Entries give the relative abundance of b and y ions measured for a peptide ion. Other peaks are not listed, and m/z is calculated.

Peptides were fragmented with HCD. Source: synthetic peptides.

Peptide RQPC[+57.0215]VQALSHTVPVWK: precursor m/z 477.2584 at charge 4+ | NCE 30
Peak: 147.113 / 0.369 = y1
Peak: 271.629 / 0.078 = b4²⁺
Peak: 285.167 / 0.942 = b2
Peak: 321.163 / 0.064 = b5²⁺
Peak: 333.192 / 0.572 = y2
Peak: 385.192 / 0.073 = b6²⁺
Peak: 433.748 / 0.182 = y7²⁺
Peak: 529.313 / 0.480 = y4
Peak: 533.806 / 0.207 = y9²⁺
Peak: 542.250 / 1.000 = b4
Peak: 569.324 / 0.494 = y10²⁺
Peak: 628.382 / 0.095 = y5
Peak: 633.354 / 0.260 = y11²⁺
Peak: 641.319 / 0.371 = b5
Peak: 682.888 / 0.107 = y12²⁺
Peak: 729.429 / 0.175 = y6
Peak: 953.520 / 0.113 = y8

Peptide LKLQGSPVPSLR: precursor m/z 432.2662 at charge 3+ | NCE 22
Peak: 175.119 / 0.008 = y1
Peak: 236.648 / 0.280 = y4²⁺
Peak: 242.186 / 0.012 = b2
Peak: 288.203 / 0.006 = y2
Peak: 314.195 / 0.034 = b6²⁺
Peak: 334.708 / 0.046 = y6²⁺
Peak: 355.270 / 0.003 = b3
Peak: 362.721 / 0.197 = b7²⁺
Peak: 375.235 / 0.037 = y3
Peak: 378.224 / 0.002 = y7²⁺
Peak: 406.735 / 0.001 = y8²⁺
Peak: 412.255 / 0.021 = b8²⁺
Peak: 460.782 / 0.001 = b9²⁺
Peak: 472.288 / 1.000 = y4
Peak: 483.329 / 0.008 = b4
Peak: 527.306 / 0.003 = y10²⁺
Peak: 540.350 / 0.005 = b5
Peak: 571.356 / 0.013 = y5
Peak: 591.354 / 0.003 = y11²⁺
Peak: 627.382 / 0.133 = b6
Peak: 668.409 / 0.056 = y6
Peak: 724.435 / 0.018 = b7
Peak: 812.462 / 0.002 = y8
Peak: 823.504 / 0.058 = b8

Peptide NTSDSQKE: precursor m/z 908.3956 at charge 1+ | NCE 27
Peak: 216.098 / 0.514 = b2
Peak: 276.155 / 0.589 = y2
Peak: 404.214 / 0.426 = y3
Peak: 418.157 / 0.658 = b4
Peak: 491.246 / 1.000 = y4
Peak: 505.189 / 0.372 = b5
Peak: 606.273 / 0.418 = y5
Peak: 633.247 / 0.795 = b6
Peak: 693.305 / 0.762 = y6
Peak: 761.342 / 0.525 = b7
Peak: 794.353 / 0.325 = y7

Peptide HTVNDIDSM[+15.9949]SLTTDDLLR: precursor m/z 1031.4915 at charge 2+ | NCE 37
Peak: 175.119 / 0.517 = y1
Peak: 239.114 / 1.000 = b2
Peak: 401.287 / 0.588 = y3
Peak: 452.225 / 0.071 = b4
Peak: 516.314 / 0.593 = y4
Peak: 567.252 / 0.299 = b5
Peak: 631.341 / 0.080 = y5
Peak: 732.389 / 0.105 = y6
Peak: 795.363 / 0.070 = b7
Peak: 833.436 / 0.078 = y7
Peak: 946.520 / 0.091 = y8
Peak: 1033.552 / 0.197 = y9

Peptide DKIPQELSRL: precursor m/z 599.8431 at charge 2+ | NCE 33
Peak: 132.102 / 0.037 = y1
Peak: 244.129 / 0.417 = b2
Peak: 288.203 / 0.008 = y2
Peak: 356.187 / 0.017 = b6²⁺
Peak: 357.213 / 0.432 = b3
Peak: 375.235 / 0.020 = y3
Peak: 412.729 / 0.007 = b7²⁺
Peak: 421.740 / 0.260 = y7²⁺
Peak: 454.266 / 0.004 = b4
Peak: 478.282 / 0.039 = y8²⁺
Peak: 488.319 / 0.027 = y4
Peak: 542.330 / 0.008 = y9²⁺
Peak: 582.325 / 0.011 = b5
Peak: 617.362 / 0.045 = y5
Peak: 745.420 / 0.044 = y6
Peak: 824.451 / 0.014 = b7
Peak: 842.473 / 1.000 = y7
Peak: 955.557 / 0.076 = y8

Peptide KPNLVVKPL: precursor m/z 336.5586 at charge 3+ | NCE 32
Peak: 132.102 / 0.029 = y1
Peak: 226.155 / 0.129 = b2
Peak: 228.663 / 0.009 = y4²⁺
Peak: 229.155 / 1.000 = y2
Peak: 340.198 / 0.163 = b3
Peak: 357.250 / 0.083 = y3
Peak: 453.282 / 0.267 = b4
Peak: 456.318 / 0.046 = y4
Peak: 552.350 / 0.016 = b5

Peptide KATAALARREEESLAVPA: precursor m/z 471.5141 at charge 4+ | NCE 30
Peak: 187.108 / 0.907 = y2
Peak: 286.176 / 0.007 = y3
Peak: 442.909 / 0.003 = b12³⁺
Peak: 471.920 / 0.030 = b13³⁺
Peak: 504.611 / 0.007 = y14³⁺
Peak: 509.614 / 0.092 = b14³⁺
Peak: 528.290 / 0.044 = y15³⁺
Peak: 533.293 / 0.402 = b15³⁺
Peak: 534.817 / 0.005 = b10²⁺
Peak: 557.329 / 0.023 = y6
Peak: 566.316 / 0.038 = b16³⁺
Peak: 599.339 / 0.008 = b11²⁺
Peak: 663.860 / 0.008 = b12²⁺
Peak: 664.352 / 0.009 = y12²⁺
Peak: 686.372 / 0.008 = y7
Peak: 707.376 / 0.024 = b13²⁺
Peak: 756.412 / 0.015 = y14²⁺
Peak: 763.918 / 0.156 = b14²⁺
Peak: 791.931 / 0.027 = y15²⁺
Peak: 799.436 / 1.000 = b15²⁺

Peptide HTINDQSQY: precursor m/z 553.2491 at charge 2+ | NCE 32
Peak: 182.081 / 0.991 = y1
Peak: 233.624 / 0.042 = b4²⁺
Peak: 239.114 / 0.557 = b2
Peak: 291.138 / 0.319 = b5²⁺
Peak: 310.140 / 0.165 = y2
Peak: 352.198 / 0.330 = b3
Peak: 355.167 / 0.190 = b6²⁺
Peak: 397.172 / 0.061 = y3
Peak: 398.683 / 0.290 = b7²⁺
Peak: 466.241 / 0.630 = b4
Peak: 581.268 / 0.956 = b5
Peak: 709.326 / 1.000 = b6
Peak: 796.358 / 0.451 = b7
Peak: 924.417 / 0.370 = b8

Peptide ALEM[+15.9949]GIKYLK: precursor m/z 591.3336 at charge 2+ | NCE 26
Peak: 147.113 / 0.501 = y1
Peak: 185.128 / 0.499 = b2
Peak: 260.197 / 0.194 = y2
Peak: 314.171 / 0.192 = b3
Peak: 423.260 / 0.264 = y3
Peak: 434.752 / 0.184 = y7²⁺
Peak: 461.206 / 0.134 = b4
Peak: 461.739 / 0.034 = b8²⁺
Peak: 499.273 / 1.000 = y8²⁺
Peak: 518.228 / 0.067 = b5
Peak: 551.355 / 0.214 = y4
Peak: 555.815 / 0.519 = y9²⁺
Peak: 631.312 / 0.191 = b6
Peak: 664.439 / 0.059 = y5
Peak: 721.461 / 0.345 = y6
Peak: 759.407 / 0.082 = b7
Peak: 868.496 / 0.343 = y7
Peak: 922.470 / 0.217 = b8
Peak: 997.539 / 0.472 = y8
Peak: 1035.554 / 0.364 = b9

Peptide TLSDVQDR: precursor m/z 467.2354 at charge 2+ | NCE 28
Peak: 175.119 / 0.076 = y1
Peak: 215.139 / 0.258 = b2
Peak: 302.171 / 0.025 = b3
Peak: 416.712 / 0.018 = y7²⁺
Peak: 418.204 / 0.063 = y3
Peak: 517.273 / 0.103 = y4
Peak: 632.300 / 0.112 = y5
Peak: 719.332 / 1.000 = y6
Peak: 832.416 / 0.030 = y7

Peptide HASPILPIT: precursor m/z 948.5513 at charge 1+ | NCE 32
Peak: 209.103 / 0.565 = b2
Peak: 233.150 / 0.017 = y2
Peak: 296.135 / 0.624 = b3
Peak: 330.202 / 0.434 = y3
Peak: 393.188 / 0.060 = b4
Peak: 443.286 / 0.156 = y4
Peak: 506.272 / 0.569 = b5
Peak: 619.356 / 1.000 = b6
Peak: 653.423 / 0.124 = y6
Peak: 716.409 / 0.048 = b7
Peak: 740.455 / 0.063 = y7
Peak: 811.492 / 0.017 = y8
Peak: 829.493 / 0.141 = b8